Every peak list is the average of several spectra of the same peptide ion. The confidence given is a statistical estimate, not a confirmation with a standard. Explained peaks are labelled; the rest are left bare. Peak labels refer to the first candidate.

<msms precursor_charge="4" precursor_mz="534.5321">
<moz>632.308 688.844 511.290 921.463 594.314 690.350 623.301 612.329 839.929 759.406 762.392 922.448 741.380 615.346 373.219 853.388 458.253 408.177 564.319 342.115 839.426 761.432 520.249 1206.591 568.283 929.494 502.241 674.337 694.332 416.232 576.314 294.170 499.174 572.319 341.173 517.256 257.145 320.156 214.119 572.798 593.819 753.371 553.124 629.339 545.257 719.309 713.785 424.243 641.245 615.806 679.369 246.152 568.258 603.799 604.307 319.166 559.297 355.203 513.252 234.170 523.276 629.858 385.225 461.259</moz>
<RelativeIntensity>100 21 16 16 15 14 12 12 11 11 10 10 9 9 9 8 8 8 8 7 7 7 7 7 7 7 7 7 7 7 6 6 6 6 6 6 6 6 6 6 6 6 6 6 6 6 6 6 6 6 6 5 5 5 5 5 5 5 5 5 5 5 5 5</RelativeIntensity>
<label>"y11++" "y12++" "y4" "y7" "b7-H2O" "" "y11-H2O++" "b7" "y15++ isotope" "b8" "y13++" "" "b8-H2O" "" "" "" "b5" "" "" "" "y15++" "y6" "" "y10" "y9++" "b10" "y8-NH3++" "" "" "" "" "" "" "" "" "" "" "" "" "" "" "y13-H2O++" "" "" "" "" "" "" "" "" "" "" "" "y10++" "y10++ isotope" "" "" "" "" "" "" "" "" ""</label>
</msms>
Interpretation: VGLTSPGFIGADVC[+57.0215]HLNLHK
Confidence in the match: very strong
Also possible: none
PTMs: carbamidomethylation on C14 | Molecular formula: C95H151N27O27S | Explained intensity: 52% | Backbone bonds with an ion: 9 of 19 | Order not shown by the fragments: V1-S5, P6-G7, D12-V13, H15-L16, N17-K20

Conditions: organism=Zea mays. Frag. method: CID.